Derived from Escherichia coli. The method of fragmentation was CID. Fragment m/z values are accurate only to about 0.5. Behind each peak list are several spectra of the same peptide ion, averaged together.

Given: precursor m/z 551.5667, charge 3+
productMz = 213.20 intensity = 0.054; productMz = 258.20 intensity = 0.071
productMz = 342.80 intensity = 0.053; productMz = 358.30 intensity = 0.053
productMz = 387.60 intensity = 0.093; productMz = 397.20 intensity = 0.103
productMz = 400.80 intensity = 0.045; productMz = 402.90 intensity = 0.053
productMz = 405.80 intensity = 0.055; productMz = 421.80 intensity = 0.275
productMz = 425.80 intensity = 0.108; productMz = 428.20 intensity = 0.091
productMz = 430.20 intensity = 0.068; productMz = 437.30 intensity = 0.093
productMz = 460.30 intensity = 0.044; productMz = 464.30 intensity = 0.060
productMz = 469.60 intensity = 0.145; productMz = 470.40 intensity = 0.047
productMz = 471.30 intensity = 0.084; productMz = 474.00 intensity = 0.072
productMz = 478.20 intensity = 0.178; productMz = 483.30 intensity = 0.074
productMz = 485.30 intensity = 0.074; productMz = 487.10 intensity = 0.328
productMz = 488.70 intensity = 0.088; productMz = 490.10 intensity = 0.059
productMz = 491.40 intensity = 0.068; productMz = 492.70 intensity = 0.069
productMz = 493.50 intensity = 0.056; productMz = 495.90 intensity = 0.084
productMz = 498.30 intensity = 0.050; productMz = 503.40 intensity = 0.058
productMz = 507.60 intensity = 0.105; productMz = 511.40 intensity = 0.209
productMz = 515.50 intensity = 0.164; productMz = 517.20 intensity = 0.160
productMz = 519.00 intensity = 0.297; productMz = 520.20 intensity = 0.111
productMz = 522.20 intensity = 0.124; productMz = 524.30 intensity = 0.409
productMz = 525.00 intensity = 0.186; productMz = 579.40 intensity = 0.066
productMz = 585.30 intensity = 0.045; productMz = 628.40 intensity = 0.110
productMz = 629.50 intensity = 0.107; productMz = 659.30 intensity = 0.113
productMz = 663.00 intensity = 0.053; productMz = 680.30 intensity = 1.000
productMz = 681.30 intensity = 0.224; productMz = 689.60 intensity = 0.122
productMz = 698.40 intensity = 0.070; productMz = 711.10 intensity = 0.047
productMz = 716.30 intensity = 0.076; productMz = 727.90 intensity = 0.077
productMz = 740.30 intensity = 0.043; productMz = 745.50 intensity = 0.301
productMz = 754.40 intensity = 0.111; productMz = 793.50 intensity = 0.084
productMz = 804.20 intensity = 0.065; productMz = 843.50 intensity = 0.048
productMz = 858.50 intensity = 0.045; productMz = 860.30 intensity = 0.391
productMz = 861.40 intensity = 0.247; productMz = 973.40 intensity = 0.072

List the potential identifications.
HQDDYGSGLGM[Oxidation]AEEK [99%]

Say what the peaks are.
y2-H2O 258.20, y7++ 397.20, b8-H2O++ 421.80, y8++ 425.80, y9++ 469.60, b4-H2O or b9-H2O++ 478.20, b9++ 487.10, y11++ 579.40, b5 659.30, y6 680.30, y6 isotope 681.30, b13++ 689.60, b6 716.30, y7 793.50, b8 860.30, b8 isotope 861.40, b9 973.40